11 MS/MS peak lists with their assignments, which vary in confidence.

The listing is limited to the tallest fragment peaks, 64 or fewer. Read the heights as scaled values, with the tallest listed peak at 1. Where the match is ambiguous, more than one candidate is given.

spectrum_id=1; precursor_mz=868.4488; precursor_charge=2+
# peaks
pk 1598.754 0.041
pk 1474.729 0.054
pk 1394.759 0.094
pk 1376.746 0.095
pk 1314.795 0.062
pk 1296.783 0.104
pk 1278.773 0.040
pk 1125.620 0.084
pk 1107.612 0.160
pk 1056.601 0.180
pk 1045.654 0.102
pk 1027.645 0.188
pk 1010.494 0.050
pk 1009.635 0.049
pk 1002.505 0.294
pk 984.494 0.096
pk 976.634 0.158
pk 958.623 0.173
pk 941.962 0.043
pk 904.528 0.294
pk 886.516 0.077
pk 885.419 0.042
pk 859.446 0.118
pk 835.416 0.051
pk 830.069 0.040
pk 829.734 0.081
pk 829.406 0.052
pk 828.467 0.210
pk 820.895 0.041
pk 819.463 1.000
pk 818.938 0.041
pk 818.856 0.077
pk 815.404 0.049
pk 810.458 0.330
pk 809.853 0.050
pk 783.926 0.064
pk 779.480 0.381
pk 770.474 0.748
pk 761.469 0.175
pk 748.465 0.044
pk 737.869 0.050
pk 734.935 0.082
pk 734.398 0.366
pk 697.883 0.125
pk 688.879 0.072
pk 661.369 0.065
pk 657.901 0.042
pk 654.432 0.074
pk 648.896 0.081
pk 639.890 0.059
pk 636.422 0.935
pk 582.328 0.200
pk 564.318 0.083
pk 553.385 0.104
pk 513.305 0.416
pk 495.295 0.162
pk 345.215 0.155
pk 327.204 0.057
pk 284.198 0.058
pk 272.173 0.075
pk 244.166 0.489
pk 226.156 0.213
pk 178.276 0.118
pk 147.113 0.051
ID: VAIIRT[Phospho]PPKS[Phospho]PATPK
Estimated probability: 95%
Lower-ranked matches: none close
Theoretical neutral mass: 1734.8835 Da | Measured neutral mass: 1734.883 Da | Residues the ladder does not order: V1-I3, I4-R5, P7-K9, P11-A12
Peaks accounted for:
819.463: precursor-H3PO4(2+)
636.422: b6-H3PO4
244.166: y2
513.305: y5
734.398: b6
904.528: y9-H3PO4
1002.505: y9
226.156: y2-H2O
582.328: y6-H3PO4
1056.601: b9
958.623: b9-H3PO4
495.295: y5-H2O
345.215: y3
697.883: b13-H3PO4(2+)
859.446: precursor-H2O(2+)
553.385: b5
984.494: y9-H2O
1394.759: b13-H3PO4
1125.620: b10-H3PO4
284.198: b3
327.204: y3-H2O
1474.729: b13-H2O
147.113: y1
737.869: b13-H2O(2+)

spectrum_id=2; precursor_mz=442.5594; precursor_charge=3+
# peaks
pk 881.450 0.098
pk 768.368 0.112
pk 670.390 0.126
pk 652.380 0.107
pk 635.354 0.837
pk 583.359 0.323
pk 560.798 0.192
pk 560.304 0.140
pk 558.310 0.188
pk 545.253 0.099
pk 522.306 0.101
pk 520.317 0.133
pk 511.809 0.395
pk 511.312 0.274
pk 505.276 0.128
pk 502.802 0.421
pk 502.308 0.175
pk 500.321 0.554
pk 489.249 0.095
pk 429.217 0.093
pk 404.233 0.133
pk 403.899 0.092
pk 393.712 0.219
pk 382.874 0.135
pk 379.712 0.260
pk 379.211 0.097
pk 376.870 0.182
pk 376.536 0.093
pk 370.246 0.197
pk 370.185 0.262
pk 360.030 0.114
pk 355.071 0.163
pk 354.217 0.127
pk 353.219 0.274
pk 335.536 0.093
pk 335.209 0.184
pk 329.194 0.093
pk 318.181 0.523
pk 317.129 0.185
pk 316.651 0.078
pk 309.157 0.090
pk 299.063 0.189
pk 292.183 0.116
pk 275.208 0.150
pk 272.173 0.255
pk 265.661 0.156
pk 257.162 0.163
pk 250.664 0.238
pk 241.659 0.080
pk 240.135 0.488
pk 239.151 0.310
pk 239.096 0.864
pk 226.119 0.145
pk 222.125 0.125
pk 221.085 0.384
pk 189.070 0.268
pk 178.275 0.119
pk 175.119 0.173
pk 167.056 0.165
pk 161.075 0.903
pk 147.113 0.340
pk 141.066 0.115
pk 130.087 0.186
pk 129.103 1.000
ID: GMQKLST[Phospho]PQKK
Estimated probability: 98%
Lower-ranked matches: none close
Theoretical neutral mass: 1324.6574 Da | Measured neutral mass: 1324.656 Da | Residues the ladder does not order: G1-M2, S6-T7, P8-Q9
Peaks accounted for:
129.103: y1-H2O
161.075: a2
500.321: y4
147.113: y1
583.359: y5-H3PO4
189.070: b2
250.664: y4(2+)
370.246: internal QKL
560.798: y9-NH3(2+)
558.310: b5
130.087: y1-NH3
317.129: b3
275.208: y2
560.304: y9-H2O(2+)
520.317: y9-H3PO4(2+)
505.276: y8(2+)
354.217: internal PQK
670.390: y6-H3PO4
292.183: y5-H3PO4(2+)
768.368: y6
881.450: y7

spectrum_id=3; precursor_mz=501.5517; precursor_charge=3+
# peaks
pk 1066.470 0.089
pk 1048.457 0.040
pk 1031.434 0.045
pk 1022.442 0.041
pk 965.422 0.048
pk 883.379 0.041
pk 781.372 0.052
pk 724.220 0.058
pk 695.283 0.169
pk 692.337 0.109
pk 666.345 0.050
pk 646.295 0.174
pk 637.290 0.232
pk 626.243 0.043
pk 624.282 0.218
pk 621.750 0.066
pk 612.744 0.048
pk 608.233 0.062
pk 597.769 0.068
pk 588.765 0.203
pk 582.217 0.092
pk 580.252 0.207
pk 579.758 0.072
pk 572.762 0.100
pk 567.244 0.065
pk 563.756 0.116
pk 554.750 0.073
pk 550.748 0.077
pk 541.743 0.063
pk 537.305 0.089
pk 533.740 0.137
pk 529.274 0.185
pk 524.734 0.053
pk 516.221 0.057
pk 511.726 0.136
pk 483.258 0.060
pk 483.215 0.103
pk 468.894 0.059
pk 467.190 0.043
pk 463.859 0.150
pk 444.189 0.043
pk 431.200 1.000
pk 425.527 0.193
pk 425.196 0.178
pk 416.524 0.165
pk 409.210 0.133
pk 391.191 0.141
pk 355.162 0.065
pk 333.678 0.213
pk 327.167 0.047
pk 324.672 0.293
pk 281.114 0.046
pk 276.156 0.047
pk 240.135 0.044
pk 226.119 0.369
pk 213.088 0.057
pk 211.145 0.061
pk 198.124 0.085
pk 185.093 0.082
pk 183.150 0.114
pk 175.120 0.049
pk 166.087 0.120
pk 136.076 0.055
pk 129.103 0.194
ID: LPQTS[Phospho]DDEKKDF
Estimated probability: 95%
Lower-ranked matches: none close
Theoretical neutral mass: 1501.6338 Da | Measured neutral mass: 1501.633 Da | Residues the ladder does not order: Q3-D6
Peaks accounted for:
324.672: y5-H2O(2+)
333.678: y5(2+)
646.295: y11-H3PO4(2+)
695.283: y11(2+)
463.859: y11(3+)
391.191: y6(2+)
533.740: y9-H3PO4(2+)
409.210: y3
166.087: y1
183.150: a2
483.215: y8-H3PO4(2+)
537.305: y4
1066.470: y9-H3PO4
597.769: y10-H3PO4(2+)
211.145: b2
468.894: precursor-H3PO4(3+)
724.220: internal PQTS[Phospho]DD
781.372: y6
666.345: y5
965.422: y8-H3PO4
327.167: internal PQT
281.114: y2

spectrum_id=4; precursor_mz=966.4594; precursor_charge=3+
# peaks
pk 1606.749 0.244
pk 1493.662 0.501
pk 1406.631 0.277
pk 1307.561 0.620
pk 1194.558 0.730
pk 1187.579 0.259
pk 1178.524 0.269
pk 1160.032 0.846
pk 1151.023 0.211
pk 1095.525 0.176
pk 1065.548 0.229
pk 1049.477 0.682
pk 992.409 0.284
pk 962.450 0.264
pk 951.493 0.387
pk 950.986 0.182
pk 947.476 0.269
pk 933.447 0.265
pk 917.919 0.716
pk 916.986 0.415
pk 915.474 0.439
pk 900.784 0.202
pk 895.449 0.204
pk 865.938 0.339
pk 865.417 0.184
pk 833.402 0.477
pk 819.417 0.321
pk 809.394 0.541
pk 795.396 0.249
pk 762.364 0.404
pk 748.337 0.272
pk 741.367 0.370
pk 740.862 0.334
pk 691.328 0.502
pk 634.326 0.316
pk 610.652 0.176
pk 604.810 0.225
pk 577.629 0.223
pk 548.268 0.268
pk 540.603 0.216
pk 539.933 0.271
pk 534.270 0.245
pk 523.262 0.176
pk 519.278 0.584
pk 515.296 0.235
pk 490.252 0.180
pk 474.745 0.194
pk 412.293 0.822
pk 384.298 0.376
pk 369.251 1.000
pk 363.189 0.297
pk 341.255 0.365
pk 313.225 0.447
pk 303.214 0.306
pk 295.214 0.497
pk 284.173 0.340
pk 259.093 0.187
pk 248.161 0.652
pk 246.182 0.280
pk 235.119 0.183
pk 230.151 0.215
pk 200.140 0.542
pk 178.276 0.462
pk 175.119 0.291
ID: AKLVPS[Phospho]QEETKLSVEESEAAGDGVDTK
Estimated probability: 95%
Lower-ranked matches: none close
Theoretical neutral mass: 2896.3591 Da | Measured neutral mass: 2896.356 Da | Residues the ladder does not order: A1-K2, P5-E8, E9-K11, G21-D22, G23-V24, T26-K27
Peaks accounted for:
412.293: b4
1194.558: y23-H3PO4(2+)
1049.477: y11
248.161: y2
1307.561: y13
519.278: y5
200.140: b2
691.328: y7
1493.662: y15
295.214: b3-H2O
833.402: y9
313.225: b3
762.364: y8
384.298: a4
341.255: internal KLV
363.189: y3
1406.631: y14
1178.524: y12
933.447: b8
962.450: y10
1606.749: y16
230.151: y2-H2O
259.093: internal EE
1095.525: b20-NH3(2+)

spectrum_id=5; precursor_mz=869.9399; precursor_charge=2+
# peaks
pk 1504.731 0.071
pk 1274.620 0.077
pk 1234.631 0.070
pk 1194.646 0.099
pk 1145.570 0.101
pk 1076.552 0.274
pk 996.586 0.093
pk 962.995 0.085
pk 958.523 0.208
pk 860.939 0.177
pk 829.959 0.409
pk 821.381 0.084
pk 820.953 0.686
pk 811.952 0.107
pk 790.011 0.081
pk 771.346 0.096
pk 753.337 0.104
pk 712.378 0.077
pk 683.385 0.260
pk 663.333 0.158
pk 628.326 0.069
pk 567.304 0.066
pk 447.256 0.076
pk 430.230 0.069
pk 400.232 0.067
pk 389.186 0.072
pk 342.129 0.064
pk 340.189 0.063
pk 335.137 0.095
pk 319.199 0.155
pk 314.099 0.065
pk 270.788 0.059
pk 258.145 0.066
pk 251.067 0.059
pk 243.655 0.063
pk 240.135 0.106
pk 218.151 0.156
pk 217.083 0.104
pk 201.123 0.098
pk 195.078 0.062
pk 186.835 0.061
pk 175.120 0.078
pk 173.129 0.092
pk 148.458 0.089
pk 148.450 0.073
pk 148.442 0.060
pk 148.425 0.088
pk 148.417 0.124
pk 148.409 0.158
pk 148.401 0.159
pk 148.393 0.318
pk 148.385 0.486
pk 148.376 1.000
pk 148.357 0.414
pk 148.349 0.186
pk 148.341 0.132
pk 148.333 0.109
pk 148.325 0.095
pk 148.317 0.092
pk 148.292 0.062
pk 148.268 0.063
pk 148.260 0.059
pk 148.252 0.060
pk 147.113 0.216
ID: SLGLSRS[Phospho]PVVSEQTAK
Estimated probability: 85%
Lower-ranked matches: SLGLS[Phospho]RSPVVSEQTAK, probability 10%
Same sequence; the site is what is uncertain.
Theoretical neutral mass: 1737.8662 Da | Measured neutral mass: 1737.865 Da | Residues the ladder does not order: S1-L2, L4-S7, P8-V10, S11-E12
Peaks accounted for (first sequence):
820.953: precursor-H3PO4(2+)
1076.552: b10
683.385: b7-H3PO4
147.113: y1
958.523: y9
860.939: precursor-H2O(2+)
663.333: y6
218.151: y2
319.199: y3
240.135: b3-H2O
1145.570: b11-H2O
1194.646: b12-H3PO4
201.123: b2
173.129: a2
1274.620: b12-H2O
712.378: b14-H3PO4(2+)
447.256: y4
430.230: y4-NH3
258.145: b3

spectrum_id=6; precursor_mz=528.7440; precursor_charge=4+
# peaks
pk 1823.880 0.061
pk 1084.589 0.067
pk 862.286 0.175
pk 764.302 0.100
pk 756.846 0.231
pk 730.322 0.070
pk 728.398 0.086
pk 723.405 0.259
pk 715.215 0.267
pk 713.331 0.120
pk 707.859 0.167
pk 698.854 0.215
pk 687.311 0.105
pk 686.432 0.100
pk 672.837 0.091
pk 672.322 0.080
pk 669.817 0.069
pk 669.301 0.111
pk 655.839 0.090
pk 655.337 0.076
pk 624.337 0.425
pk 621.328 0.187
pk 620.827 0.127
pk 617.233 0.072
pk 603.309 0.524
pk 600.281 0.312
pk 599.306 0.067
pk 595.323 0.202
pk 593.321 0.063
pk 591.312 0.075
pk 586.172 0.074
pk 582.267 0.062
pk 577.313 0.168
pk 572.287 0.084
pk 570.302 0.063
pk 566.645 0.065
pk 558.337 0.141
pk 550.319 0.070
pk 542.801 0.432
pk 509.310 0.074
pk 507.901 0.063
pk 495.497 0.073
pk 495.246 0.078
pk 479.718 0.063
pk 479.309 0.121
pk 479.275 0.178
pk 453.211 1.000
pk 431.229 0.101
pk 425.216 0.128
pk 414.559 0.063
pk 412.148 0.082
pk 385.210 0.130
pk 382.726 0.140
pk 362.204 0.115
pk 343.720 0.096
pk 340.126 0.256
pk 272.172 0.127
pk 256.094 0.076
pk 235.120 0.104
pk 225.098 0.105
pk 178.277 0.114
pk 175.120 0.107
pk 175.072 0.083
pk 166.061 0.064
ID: HSDLFSSSS[Phospho]PWDKGTKPR
Estimated probability: 98%
Lower-ranked matches: none close
Theoretical neutral mass: 2110.9473 Da | Measured neutral mass: 2110.947 Da | Residues the ladder does not order: H1-S2, S8-S9, P10-D12, G14-K16
Peaks accounted for:
453.211: b4
542.801: y9(2+)
600.281: b5
340.126: b3
756.846: y13(2+)
621.328: y11-H3PO4(2+) 13C
577.313: y10-H3PO4(2+)
707.859: y13-H3PO4(2+)
558.337: y5
425.216: a4
620.827: y11-H3PO4(2+)
272.172: y2
713.331: y12(2+)
362.204: y9(3+)
669.301: b6-H2O
175.120: y1
687.311: b6
225.098: b2
686.432: y6
343.720: y6(2+)
572.287: a5
175.072: internal SS
669.817: y11(2+)
1084.589: y9
582.267: b5-H2O

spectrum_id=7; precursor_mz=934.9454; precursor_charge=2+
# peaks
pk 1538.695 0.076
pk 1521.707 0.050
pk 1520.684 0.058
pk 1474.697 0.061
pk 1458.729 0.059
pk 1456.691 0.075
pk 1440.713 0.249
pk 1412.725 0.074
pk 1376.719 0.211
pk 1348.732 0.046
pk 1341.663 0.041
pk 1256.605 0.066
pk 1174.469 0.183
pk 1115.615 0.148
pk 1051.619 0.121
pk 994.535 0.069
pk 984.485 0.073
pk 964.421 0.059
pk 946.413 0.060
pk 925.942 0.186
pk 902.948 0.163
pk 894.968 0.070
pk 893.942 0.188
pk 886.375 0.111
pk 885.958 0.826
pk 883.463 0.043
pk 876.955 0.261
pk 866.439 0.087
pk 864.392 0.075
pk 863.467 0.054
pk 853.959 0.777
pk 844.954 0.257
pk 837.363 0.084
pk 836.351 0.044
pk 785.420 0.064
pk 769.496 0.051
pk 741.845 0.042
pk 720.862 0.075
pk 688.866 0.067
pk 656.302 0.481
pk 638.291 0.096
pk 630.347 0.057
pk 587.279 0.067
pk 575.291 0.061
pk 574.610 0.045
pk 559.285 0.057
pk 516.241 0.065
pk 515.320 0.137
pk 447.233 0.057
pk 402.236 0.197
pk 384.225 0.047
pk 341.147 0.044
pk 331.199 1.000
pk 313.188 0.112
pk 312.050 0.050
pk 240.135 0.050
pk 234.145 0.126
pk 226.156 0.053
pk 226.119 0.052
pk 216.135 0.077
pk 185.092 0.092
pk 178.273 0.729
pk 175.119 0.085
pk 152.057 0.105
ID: ETERAS[Phospho]PIKM[Oxidation]DLAPSK
Estimated probability: 99%
Lower-ranked matches: none close
Theoretical neutral mass: 1867.8751 Da | Measured neutral mass: 1867.876 Da | Residues the ladder does not order: E1-R4, P7-I8, K9-M10, S15-K16
Peaks accounted for:
331.199: y3
885.958: precursor-H3PO4(2+)
656.302: b6-H3PO4
1440.713: b13-H3PO4
402.236: y4
925.942: precursor-H2O(2+)
902.948: precursor-CH4SO(2+)
1115.615: y10
515.320: y5
234.145: y2
1051.619: y10-CH4SO
313.188: y3-H2O
185.092: internal PS
866.439: b8-H3PO4
216.135: y2-H2O
1538.695: b13
720.862: b13-H3PO4(2+)
994.535: b9-H3PO4
587.279: b5
1256.605: b11-H3PO4
516.241: b4
1474.697: b13-CH4SO
946.413: b8-H2O
964.421: b8
1520.684: b13-H2O
630.347: y6
559.285: a5
1521.707: b13-H2O 13C
384.225: y4-H2O

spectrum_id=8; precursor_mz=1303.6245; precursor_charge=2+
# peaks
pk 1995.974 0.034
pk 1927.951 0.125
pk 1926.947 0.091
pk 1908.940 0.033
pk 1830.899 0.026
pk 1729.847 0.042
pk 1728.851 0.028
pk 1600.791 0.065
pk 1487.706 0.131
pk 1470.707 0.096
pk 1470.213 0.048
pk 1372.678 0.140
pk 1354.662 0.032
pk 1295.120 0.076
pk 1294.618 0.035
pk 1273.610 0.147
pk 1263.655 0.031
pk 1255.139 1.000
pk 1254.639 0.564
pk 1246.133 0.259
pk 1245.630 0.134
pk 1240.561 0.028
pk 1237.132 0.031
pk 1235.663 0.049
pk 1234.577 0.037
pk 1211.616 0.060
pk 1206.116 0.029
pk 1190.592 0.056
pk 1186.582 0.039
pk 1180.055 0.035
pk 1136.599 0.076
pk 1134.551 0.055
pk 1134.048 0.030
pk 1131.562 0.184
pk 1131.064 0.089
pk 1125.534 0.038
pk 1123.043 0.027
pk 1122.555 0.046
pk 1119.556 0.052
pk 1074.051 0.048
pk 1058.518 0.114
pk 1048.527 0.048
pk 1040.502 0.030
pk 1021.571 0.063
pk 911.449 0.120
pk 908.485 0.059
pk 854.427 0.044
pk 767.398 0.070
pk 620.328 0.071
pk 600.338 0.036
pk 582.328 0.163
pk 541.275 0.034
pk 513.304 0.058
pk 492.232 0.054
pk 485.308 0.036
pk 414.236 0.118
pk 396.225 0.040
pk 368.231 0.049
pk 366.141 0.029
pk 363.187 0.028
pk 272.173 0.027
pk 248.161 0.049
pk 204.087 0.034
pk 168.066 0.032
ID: KLGDVS[Phospho]PTQIDVSQFGSFKEDTK
Estimated probability: 95%
Lower-ranked matches: none close
Theoretical neutral mass: 2605.2313 Da | Measured neutral mass: 2605.234 Da | Residues the ladder does not order: K1-D4, P7-T8, T22-K23
Peaks accounted for:
1255.139: precursor-H3PO4(2+) 13C
1254.639: precursor-H3PO4(2+)
1131.562: b21-H3PO4(2+) 13C
582.328: b6-H3PO4
1273.610: y11
1372.678: y12
1487.706: y13
1927.951: y17 13C
911.449: y8
414.236: b4
1058.518: y9
1926.947: y17
1131.064: b21-H3PO4(2+)
1295.120: precursor-NH3(2+)
1136.599: b11-H3PO4
620.328: y5
767.398: y6
1600.791: y14
1021.571: b10-H3PO4
908.485: b9-H3PO4
513.304: b5
1190.592: y22-H3PO4(2+)
1134.551: y21-H3PO4(2+) 13C
492.232: y4
1119.556: b10
1235.663: b12-H3PO4
248.161: y2
854.427: y7
1729.847: y15 13C
396.225: b4-H2O
1186.582: y10
1234.577: b11
485.308: a5
1180.055: b21(2+)
1294.618: precursor-H2O(2+)
1995.974: y18-H3PO4
1908.940: y17-H2O
1354.662: y12-H2O
1134.048: y21-H3PO4(2+)
1040.502: y9-H2O
363.187: y3
1728.851: y15

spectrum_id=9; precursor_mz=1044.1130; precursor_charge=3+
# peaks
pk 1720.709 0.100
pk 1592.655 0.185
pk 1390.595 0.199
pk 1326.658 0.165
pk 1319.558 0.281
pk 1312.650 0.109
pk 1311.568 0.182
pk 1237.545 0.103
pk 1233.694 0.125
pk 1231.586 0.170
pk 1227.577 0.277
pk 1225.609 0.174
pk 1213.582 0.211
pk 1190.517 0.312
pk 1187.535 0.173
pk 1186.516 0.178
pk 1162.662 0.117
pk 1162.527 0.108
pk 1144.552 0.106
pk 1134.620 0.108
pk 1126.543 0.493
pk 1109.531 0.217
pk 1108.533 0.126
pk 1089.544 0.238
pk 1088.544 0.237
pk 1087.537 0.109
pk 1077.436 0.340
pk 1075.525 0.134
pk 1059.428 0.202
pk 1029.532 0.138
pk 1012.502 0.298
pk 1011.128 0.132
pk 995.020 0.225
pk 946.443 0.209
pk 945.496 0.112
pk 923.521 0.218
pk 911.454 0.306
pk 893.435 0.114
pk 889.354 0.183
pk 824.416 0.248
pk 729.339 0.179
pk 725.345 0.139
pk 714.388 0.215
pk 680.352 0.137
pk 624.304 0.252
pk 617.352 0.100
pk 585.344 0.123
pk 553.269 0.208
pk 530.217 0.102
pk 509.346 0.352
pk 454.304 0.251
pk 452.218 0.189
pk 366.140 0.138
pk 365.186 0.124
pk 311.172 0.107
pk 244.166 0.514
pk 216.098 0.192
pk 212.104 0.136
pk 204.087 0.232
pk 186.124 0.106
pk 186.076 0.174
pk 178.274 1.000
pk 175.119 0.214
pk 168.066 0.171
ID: TREEEEDSTIEASDQVS[Phospho]DDTVEMPLPK
Estimated probability: 95%
Lower-ranked matches: none close
Theoretical neutral mass: 3129.3221 Da | Measured neutral mass: 3129.317 Da | Residues the ladder does not order: T1-D7, S8-T9, S13-D14, D19-V21, P24-L25, P26-K27
Peaks accounted for:
244.166: y2
1126.543: y10-H2O
1077.436: b9
1190.517: b10
1012.502: y9-NH3
1319.558: b11
454.304: y4
714.388: y6
1213.582: y11-H3PO4
1059.428: b9-H2O
1390.595: b12
1592.655: b14
889.354: b7
1311.568: y11
1029.532: y9
585.344: y5
1312.650: y12-H3PO4
1162.527: a10
1144.552: y10
530.217: b9-H2O(2+)
1720.709: b15

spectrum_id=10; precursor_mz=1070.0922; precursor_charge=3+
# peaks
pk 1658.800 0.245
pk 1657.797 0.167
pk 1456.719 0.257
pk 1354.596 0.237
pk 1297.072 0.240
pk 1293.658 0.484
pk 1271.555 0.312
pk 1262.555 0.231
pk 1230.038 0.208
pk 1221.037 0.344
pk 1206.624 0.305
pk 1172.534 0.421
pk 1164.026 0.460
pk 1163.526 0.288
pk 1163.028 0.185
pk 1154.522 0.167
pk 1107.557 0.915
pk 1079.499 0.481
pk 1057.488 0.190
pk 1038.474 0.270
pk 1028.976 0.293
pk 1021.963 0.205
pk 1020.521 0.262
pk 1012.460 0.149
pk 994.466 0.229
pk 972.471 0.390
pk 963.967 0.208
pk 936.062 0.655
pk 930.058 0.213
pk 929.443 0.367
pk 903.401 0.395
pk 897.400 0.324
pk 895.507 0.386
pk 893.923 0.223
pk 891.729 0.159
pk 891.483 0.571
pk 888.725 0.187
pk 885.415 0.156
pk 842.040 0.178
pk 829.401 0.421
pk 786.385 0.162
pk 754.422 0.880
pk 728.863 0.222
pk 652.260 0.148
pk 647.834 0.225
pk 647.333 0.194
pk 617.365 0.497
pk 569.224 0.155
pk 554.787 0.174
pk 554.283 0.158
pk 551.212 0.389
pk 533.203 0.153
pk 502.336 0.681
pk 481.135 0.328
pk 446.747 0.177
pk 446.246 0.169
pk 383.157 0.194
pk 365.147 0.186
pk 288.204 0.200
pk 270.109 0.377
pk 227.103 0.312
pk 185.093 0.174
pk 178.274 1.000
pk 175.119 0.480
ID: GT[Phospho]EPSTDGETS[Phospho]EAESNYSVSEHHDTILR
Estimated probability: 20%
Lower-ranked matches: GTEPS[Phospho]TDGETS[Phospho]EAESNYSVSEHHDTILR, probability 15%; GT[Phospho]EPSTDGET[Phospho]SEAESNYSVSEHHDTILR, probability 15%; GTEPS[Phospho]TDGET[Phospho]SEAESNYSVSEHHDTILR, probability 10%; none of these, probability 40%
Same sequence; the site is what is uncertain.
Measured neutral mass: 3207.255 Da
Peaks accounted for (first sequence):
1107.557: y9
754.422: y6
502.336: y4
891.483: y7
617.365: y5
1293.658: y11
175.119: y1
829.401: y14(2+)
270.109: b3-H3PO4
929.443: y16(2+)
227.103: internal EP
1206.624: y10
1020.521: y8
1456.719: y12
1658.800: y14 13C
647.834: y11(2+) 13C
893.923: y15(2+)
728.863: y12(2+)
288.204: y2
647.333: y11(2+)
365.147: internal SNY
446.747: y7(2+) 13C
185.093: internal PS
554.787: y9(2+) 13C
446.246: y7(2+)
1657.797: y14
554.283: y9(2+)
885.415: y15-NH3(2+)

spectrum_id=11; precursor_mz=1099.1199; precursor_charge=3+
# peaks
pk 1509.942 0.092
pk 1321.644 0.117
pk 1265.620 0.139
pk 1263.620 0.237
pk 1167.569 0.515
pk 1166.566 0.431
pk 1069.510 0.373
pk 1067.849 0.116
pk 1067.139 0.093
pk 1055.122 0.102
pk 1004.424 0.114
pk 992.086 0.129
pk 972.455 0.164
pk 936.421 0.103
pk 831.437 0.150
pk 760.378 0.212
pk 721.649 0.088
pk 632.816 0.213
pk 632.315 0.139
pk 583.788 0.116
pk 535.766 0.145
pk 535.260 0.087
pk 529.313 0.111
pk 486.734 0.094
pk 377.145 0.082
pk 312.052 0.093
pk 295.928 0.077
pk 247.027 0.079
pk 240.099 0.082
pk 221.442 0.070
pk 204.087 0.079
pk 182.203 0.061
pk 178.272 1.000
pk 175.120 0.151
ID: not identified
Measured neutral mass: 3294.338 Da

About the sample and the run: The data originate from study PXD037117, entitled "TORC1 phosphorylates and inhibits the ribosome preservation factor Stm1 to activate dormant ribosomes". The study covers Saccharomyces cerevisiae and Homo sapiens. The spectra were recorded on Orbitrap Fusion Lumos.